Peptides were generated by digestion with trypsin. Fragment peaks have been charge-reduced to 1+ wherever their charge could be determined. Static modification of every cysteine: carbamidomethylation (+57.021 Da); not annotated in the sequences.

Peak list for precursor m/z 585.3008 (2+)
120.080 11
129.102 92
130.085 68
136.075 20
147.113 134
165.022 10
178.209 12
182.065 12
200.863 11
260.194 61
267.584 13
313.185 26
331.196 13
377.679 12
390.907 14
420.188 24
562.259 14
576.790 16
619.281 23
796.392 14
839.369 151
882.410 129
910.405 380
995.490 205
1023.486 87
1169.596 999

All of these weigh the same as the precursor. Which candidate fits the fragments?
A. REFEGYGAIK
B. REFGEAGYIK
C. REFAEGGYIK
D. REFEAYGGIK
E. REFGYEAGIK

Candidate A. Matches among the b and y ions: 8 for A, 5 for B, 4 for C, 5 for D and 4 for E.

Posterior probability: 99%
Matched peaks: {"120.080": "F immonium", "129.102": "y1-H2O", "130.085": "y1-NH3", "136.075": "Y immonium", "147.113": "y1", "260.194": "y2", "420.188": "b7 2+", "562.259": "b4", "576.790": "prec-NH3 2+", "619.281": "b5", "839.369": "b7", "882.410": "a8", "910.405": "b8", "995.490": "y9-H2O", "1023.486": "b9", "1169.596": "prec"}